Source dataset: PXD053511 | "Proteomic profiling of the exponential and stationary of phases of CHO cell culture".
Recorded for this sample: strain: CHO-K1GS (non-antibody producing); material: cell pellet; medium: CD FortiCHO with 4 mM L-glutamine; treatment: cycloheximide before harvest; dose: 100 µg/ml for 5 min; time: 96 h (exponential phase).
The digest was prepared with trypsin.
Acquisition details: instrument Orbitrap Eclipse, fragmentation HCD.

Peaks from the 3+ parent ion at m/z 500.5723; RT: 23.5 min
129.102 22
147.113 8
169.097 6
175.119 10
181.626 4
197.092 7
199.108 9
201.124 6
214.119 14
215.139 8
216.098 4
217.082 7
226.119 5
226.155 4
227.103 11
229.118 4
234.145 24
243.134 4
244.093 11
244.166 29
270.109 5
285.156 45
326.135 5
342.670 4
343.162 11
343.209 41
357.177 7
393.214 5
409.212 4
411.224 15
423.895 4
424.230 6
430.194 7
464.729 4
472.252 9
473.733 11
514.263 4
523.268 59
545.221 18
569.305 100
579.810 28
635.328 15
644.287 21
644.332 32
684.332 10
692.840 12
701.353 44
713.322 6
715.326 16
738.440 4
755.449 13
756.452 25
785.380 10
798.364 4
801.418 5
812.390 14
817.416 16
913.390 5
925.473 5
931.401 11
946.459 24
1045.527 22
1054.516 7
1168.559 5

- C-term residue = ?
  Arginine [R].

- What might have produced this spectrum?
  DKADDVATDPEPAR (prob. 99%)

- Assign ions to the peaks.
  {"y1 +R": 175.119, "y3 +PA": 343.209, "y4 +E": 472.252, "y5 +P": 569.305, "y5(2+)": 285.156, "y6 +D": 684.332, "y6(2+)": 342.670, "y7 +T": 785.380, "y13(2+)": 692.840, "b4": 430.194, "b5 +D": 545.221, "b6 +V": 644.287, "b7 +A": 715.326, "b9 +TD": 931.401, "b2-H2O": 226.119, "b2-NH3": 227.103, "b8-H2O": 798.364, "b9-H2O": 913.390}
Probably mixed in: VNEIVETNRPDSK [z=3] - y1 147.113, b2 214.119, y2 234.145, b3 343.162, y7 817.416, y8 946.459, y9 1045.527